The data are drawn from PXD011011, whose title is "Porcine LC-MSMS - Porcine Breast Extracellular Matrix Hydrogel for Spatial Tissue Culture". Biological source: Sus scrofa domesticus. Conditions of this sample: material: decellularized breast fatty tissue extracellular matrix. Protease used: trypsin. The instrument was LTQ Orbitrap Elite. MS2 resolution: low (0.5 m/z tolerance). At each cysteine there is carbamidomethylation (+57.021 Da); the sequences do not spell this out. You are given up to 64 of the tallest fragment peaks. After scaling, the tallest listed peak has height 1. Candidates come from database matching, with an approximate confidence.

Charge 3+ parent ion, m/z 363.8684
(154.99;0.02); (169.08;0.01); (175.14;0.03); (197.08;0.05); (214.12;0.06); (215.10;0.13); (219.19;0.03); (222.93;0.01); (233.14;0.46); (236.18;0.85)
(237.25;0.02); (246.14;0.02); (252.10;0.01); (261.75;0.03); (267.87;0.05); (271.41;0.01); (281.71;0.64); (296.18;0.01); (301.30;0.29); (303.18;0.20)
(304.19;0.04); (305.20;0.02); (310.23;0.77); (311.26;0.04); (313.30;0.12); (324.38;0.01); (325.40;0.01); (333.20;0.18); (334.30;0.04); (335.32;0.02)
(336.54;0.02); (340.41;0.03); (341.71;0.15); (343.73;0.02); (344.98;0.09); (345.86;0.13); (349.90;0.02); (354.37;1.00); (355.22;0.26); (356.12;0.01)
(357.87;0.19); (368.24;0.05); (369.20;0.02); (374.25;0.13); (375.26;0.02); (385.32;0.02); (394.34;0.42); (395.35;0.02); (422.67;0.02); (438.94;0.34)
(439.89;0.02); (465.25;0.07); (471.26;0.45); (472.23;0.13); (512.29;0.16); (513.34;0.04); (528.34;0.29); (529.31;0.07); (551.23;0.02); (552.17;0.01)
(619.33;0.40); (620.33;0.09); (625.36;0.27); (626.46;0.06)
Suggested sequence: GRPGPPGPAGAR, 0.99
Modifications: none | Formula: C46H76N18O13 | Intensity explained: 71% | Backbone bonds with an ion: 10 of 11 | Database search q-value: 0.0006 | Protein match: Alpha1 chain of type I collagen (COL1A1, A0A1S7J210) | Organism: Sus scrofa | Order not shown by the fragments: P3-G4
Annotation: {"175.14": "y1", "197.08": "b2-NH3", "214.12": "b2", "233.14": "b5++", "236.18": "y5++", "281.71": "b6++", "301.30": "b7-H2O++", "303.18": "y3", "310.23": "b7++", "313.30": "y7++", "344.98": "y11+++", "357.87": "parent-H2O+++", "368.24": "b4", "369.20": "b4 isotope", "374.25": "y4", "375.26": "y4 isotope", "394.34": "b9++", "422.67": "b10++", "438.94": "y10++", "465.25": "b5", "471.26": "y5", "472.23": "y5 isotope", "528.34": "y6", "529.31": "y6 isotope", "619.33": "b7", "620.33": "b7 isotope", "625.36": "y7", "626.46": "y7 isotope"}